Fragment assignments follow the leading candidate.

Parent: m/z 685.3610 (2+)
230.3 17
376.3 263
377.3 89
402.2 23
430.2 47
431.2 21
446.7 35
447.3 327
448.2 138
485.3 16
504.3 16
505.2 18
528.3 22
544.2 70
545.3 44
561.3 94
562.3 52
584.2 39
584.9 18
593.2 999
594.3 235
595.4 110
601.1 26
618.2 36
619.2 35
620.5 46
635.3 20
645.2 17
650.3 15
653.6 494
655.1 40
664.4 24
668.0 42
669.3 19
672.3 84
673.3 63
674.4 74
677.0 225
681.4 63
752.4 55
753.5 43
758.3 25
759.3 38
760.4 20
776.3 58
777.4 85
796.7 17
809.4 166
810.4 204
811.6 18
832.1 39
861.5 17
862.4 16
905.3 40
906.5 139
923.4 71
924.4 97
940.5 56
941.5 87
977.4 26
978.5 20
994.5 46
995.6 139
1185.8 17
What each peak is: [(376.3, "y1"), (377.3, "y1 isotope"), (402.2, "a4"), (430.2, "b4"), (447.3, "y2"), (544.2, "b5-NH3"), (561.3, "b5"), (593.2, "y9^2+"), (618.2, "b6"), (664.4, "y4-NH3"), (672.3, "b7-NH3"), (681.4, "y4"), (752.4, "y5"), (758.3, "b8-H2O"), (759.3, "b8-NH3"), (760.4, "b8-NH3 isotope"), (776.3, "b8"), (809.4, "y6"), (905.3, "b9-H2O"), (906.5, "b9-NH3"), (923.4, "b9"), (940.5, "y7"), (977.4, "b10-NH3"), (978.5, "b10-NH3 isotope"), (994.5, "b10")]
Interpretation: ANPFMGASFAK(tmt), probability 0.99
Modified residues: a TMT 6/10/11-plex tag on K11; Precursor error: +0.8 ppm; Intensity explained: 52%; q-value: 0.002; Protein's organism: Paratrimastix pyriformis; Observed mass: 1368.707 Da

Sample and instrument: The specimen is from Paratrimastix pyriformis. The sample: material: cells; tmt channels: differential centrifugation subcellular fractions (LOPIT). Proteolysis was carried out with trypsin. Mass spectrometer Orbitrap Fusion, fragmentation CID. Fragment tolerance: 0.5 m/z.